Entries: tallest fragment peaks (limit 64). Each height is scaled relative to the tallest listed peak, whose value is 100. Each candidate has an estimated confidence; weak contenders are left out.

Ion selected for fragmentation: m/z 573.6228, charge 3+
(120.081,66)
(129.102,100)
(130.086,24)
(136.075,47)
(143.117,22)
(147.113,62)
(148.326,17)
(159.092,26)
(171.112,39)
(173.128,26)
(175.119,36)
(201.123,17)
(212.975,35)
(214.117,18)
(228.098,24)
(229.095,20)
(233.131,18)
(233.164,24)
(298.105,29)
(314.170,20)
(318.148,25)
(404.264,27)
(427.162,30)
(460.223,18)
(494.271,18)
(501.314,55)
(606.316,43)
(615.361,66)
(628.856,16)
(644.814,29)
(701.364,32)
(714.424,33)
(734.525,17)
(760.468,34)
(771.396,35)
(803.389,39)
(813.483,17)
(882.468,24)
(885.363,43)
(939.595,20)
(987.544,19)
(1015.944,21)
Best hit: IGM[Oxidation]IDGEC[Propionamide]VVNPTRK
Estimated probability: 99%
Runners-up: none
PTMs: oxidation on M3 and propionamide on C8 | Formula: C71H123N21O24S2 | Monoisotopic mass: 1717.8491 Da | Precursor error: -1.5 ppm | Matched intensity: 46% | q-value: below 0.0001 | Protein match: Polyribonucleotide nucleotidyltransferase 1, mitochondrial (PNPT1, A0AAA9T7E7) | Protein positions: 180-194 | Measured neutral mass: 1717.847 Da
Peak assignments: y1-18 = 129.102, y1-17 = 130.086, a2 = 143.117, y1 = 147.113, b2 = 171.112, b3 = 318.148, y3 = 404.264, y8^2 = 494.271, y4 = 501.314, y5 = 615.361, y11^2 = 644.814, y12^2 = 701.364, y6 = 714.424, y14^2 = 803.389, y7 = 813.483, y8 = 987.544

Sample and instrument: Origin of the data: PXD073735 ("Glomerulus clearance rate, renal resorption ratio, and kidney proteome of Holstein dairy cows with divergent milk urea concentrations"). Sample origin: Bos taurus. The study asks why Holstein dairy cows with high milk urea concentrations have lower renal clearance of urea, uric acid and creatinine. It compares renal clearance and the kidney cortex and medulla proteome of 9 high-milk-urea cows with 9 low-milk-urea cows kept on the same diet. Experimental condition: strain: German Holstein; material: kidney cortex and medulla; medium: total mixed ration, 15% crude protein. Digested with trypsin. The instrument was Q Exactive HF.